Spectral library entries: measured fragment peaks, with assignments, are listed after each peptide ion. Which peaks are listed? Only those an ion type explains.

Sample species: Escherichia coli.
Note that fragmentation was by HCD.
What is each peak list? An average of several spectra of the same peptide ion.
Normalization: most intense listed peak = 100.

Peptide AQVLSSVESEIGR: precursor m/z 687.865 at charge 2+
101.071 7 immonium Q
143.118 4 int IG-CO
171.113 6 int IG
173.129 3 int LS-CO
175.119 13 y1+
183.076 20 b2-NH3+
183.113 3 int LS-H2O
185.165 44 int VL-CO
200.103 100 b2+
201.124 6 int LS
213.160 31 int VL
229.117 3 int VE
232.141 5 y2+
282.146 4 b3-NH3+
299.172 44 b3+
345.224 6 y3+
412.257 4 b4+
561.300 12 y5+
690.343 17 y6+
789.410 11 y7+
876.442 26 y8+
945.459 4 y9-H2O+
963.474 63 y9+
1058.549 3 y10-H2O+
1076.557 49 y10+
1175.627 31 y11+
Match confidence: almost certain, 99%

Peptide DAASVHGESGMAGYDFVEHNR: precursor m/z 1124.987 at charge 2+
159.076 17 a2+
175.119 34 y1+
187.071 46 b2+
195.087 25 int HG
237.135 9 int VH
258.108 45 b3+
289.161 26 y2+
306.120 10 int HGE-H2O
324.130 23 int HGE
327.130 85 b4-H2O+
345.140 42 b4+
426.216 66 y3+
444.208 7 b5+
553.273 30 a6+
555.263 39 y4+
563.257 7 b6-H2O+
581.268 57 b6+
637.308 29 y5-NH3+
638.291 23 b7+
654.330 15 y5+
739.337 11 a8+
767.332 31 b8+
801.399 91 y6+
854.361 14 b9+
894.380 17 y16-H2O++
903.388 76 y16++
911.386 9 b10+
916.427 18 y7+
1042.427 16 b11+
1079.485 11 y8+
1113.462 14 b12+
1136.510 44 y9+
1207.550 36 y10+
1338.591 10 y11+
1339.591 11 y11+ iso1
1395.610 30 y12+
1448.572 16 b15+
1482.647 50 y13+
1611.686 19 y14+
1612.681 21 y14+ iso1
1651.694 13 y15-NH3+
1668.704 100 y15+
1805.774 48 y16+
Match confidence: almost certain, 99%